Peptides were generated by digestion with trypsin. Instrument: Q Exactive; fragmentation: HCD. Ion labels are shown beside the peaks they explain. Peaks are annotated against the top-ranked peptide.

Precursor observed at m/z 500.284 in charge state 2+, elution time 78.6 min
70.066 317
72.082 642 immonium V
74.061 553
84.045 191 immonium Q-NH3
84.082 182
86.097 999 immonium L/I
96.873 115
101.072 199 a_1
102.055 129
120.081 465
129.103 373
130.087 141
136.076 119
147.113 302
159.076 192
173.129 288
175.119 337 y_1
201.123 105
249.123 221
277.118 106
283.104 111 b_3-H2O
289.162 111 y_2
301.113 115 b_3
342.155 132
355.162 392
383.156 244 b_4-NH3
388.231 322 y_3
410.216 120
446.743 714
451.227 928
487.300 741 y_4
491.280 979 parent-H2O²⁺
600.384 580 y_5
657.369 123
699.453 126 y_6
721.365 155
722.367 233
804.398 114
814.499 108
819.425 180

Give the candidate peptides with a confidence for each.
1) QGDVIVVNR (99%)

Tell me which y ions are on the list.
y1, y2, y3, y4, y5 and y6.

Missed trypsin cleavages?
Zero missed sites.

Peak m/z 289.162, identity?
The signal at m/z 289.162 corresponds to y_2, namely the last 2 residues (NR), charge 1+.